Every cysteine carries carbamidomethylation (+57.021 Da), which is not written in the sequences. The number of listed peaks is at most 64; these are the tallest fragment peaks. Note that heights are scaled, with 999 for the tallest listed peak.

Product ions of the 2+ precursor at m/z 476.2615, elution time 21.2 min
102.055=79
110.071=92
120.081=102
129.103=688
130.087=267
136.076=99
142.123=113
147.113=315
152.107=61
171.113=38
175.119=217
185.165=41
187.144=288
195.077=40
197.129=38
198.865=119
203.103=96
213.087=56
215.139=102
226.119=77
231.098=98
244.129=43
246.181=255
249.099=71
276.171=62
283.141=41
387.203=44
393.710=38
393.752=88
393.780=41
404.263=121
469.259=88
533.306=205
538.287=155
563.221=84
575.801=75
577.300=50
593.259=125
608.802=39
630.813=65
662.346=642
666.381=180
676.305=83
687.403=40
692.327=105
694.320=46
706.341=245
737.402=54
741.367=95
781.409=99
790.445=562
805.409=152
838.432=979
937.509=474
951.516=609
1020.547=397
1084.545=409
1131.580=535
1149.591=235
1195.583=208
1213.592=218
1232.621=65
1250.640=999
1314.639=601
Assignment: LGDKYEVK, confident, 99%
Formula: C43H70N10O14 | Calculated mass: 950.5073 Da | Precursor mass error: +1.2 ppm | Explained intensity: 33% | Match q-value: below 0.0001 | Order not shown by the fragments: none
Fragment assignments: {"102.06": "Imm-E", "129.10": "y1-18", "130.09": "y1-17", "136.08": "Imm-Y", "147.11": "y1", "171.11": "b2", "246.18": "y2", "538.29": "y4", "577.30": "b5", "666.38": "y5", "706.34": "b6", "781.41": "y6", "805.41": "b7", "838.43": "y7", "951.52": "precursor"}
Looks chimeric with: LTEM(+15.99)FKEETKR/3 at m/z 476.58, with y1 175.12, b2 215.14, y3 404.26, y4 533.31, y5 662.35, y6 790.45, y7 937.51, y8 1084.55, y9 1213.59, y10 1314.64

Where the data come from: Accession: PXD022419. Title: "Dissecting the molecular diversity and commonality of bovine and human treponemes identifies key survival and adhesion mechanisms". Cleaved with trypsin. Source instrument: Q Exactive.